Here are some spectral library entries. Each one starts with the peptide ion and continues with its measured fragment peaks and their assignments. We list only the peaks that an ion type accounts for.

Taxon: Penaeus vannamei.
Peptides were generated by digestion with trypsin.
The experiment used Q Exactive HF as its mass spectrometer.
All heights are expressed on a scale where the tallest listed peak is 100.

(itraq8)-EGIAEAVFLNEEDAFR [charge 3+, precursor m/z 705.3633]
102.055	25	imm(E)
175.119	40	y1
201.087	30	int. AE
226.082	10	int. NE-18
233.165	20	int. FL-28
244.093	42	int. NE
261.159	8	int. FL
305.160	9	y2-17
322.188	10	y2
357.175	7	int. LNE
393.224	54	y3
434.252	29	b1
491.278	29	b2
508.251	19	y4
576.360	13	a3
604.361	57	b3
637.288	27	y5
675.396	43	b4
748.322	9	y6-18
766.334	19	y6
804.439	87	b5
863.355	21	y7-17
875.476	100	b6
880.379	72	y7
974.545	56	b7
993.462	39	y8
1121.607	14	b8
1140.528	48	y9
Probability: 99%

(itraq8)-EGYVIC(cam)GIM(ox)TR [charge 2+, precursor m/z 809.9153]
136.075	10	imm(Y)
175.119	29	y1
259.139	9	y2-17
276.166	7	y2
406.255	6	a1
434.251	46	b1
491.274	14	b2
529.308	5	y5-64
626.342	12	a3
654.337	17	b3
689.339	9	y6-64
753.414	15	b4
777.914	100	parent-64^2
802.416	15	y7-64
901.493	8	y8-64
1083.540	7	b7
1121.575	29	y10-64
Probability: 99%

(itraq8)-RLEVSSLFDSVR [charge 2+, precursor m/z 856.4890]
158.094	10	y1-17
175.119	71	y1
187.108	8	int. VS
257.160	7	y2-17
274.187	7	y2
361.219	100	y3
461.309	14	b1
488.791	7	b6^2
545.333	9	b7^2
676.379	27	b9^2
686.410	8	b3-17
703.441	11	b3
710.886	11	b10-18^2
719.901	15	b10^2
847.485	19	parent-18^2
847.976	80	parent-17^2
910.466	6	y8
1009.538	13	y9
1251.658	14	y11
1334.734	6	b9-17
1351.757	36	b9
Probability: 99%

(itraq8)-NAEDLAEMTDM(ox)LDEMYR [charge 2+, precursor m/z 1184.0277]
136.076	8	imm(Y)
158.093	7	y1-17
175.119	37	y1
321.156	13	y2-17
338.182	10	y2
391.258	8	a1
419.252	100	b1
462.295	18	a2
469.222	24	y3
490.289	38	b2
580.249	7	y4-18
591.338	9	a3
598.265	82	y4
619.333	36	b3
713.291	9	y5
717.332	9	b4-17
734.359	88	b4
847.444	29	b5
909.412	50	y7-64
918.481	25	b6
973.410	9	y7
1024.437	9	y8-64
1047.522	29	b7
1125.487	10	y9-64
1178.563	10	b8
1256.523	15	y10-64
1385.562	11	y11-64
1394.637	13	b10
1456.612	14	y12-64
1569.690	20	y13-64
1684.715	8	y14-64
1884.786	8	y16-64
Probability: 99%